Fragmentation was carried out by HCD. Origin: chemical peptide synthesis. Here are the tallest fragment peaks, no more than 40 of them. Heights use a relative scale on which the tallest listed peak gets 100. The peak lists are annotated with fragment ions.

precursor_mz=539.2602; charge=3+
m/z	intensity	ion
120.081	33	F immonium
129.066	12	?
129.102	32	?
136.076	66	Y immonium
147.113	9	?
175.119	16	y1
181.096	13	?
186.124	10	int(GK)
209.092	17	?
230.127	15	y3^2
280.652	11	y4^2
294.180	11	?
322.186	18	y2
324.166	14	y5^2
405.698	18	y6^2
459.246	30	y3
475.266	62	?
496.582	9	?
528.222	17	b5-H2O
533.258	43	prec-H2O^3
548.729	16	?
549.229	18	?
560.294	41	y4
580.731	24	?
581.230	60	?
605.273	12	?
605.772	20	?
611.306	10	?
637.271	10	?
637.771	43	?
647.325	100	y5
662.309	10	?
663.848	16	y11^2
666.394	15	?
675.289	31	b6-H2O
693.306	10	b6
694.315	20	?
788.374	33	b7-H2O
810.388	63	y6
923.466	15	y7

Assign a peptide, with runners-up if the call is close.
EC[Carbamidomethyl]GKAFLYSTHFR [very high, 99%]